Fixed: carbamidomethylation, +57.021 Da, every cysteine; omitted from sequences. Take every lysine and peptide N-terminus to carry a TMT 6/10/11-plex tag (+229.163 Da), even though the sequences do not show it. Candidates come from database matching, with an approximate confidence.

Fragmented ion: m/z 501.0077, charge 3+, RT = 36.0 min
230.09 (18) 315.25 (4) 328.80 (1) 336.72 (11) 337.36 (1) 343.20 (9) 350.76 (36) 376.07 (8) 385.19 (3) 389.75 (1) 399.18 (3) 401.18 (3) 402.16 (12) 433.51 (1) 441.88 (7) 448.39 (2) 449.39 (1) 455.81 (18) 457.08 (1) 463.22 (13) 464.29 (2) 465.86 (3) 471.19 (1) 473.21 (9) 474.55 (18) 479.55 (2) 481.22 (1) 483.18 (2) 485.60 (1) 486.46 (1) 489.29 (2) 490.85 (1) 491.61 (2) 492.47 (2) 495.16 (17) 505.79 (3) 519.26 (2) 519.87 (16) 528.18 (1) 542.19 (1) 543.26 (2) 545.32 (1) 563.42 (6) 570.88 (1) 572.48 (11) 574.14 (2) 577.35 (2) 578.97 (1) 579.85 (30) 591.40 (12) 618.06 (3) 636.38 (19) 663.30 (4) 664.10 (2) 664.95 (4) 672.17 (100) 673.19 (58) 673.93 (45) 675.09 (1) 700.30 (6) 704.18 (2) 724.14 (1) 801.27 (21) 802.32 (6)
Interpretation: IKPLQSK
Confidence in the match: 50%
Competing matches: LKPLQSK (50%)
Observed mass: 1500.001 Da
Fragment matches (top candidate):
y(1)+: 376.07
y(2)+: 463.22
y(3)+: 591.40
y(4)+: 704.18
y(5)+: 801.27
y(5)++: 401.18
y(6)++: 579.85
b(1)+: 343.20
b(2)+: 700.30
b(2)++: 350.76
b(3)++: 399.18
b(4)++: 455.81
b(5)++: 519.87
b(6)++: 563.42
a(1)+: 315.25
a(2)+: 672.17
precursor-H2O+++: 495.16
y(2)+ isotope: 464.29
y(5)+ isotope: 802.32

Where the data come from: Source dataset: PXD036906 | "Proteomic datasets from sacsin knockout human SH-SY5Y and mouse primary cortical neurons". The biological material was derived from Mus musculus. Enzyme: trypsin. How were the ions fragmented? By CID. MS2 resolution: low (0.5 m/z tolerance).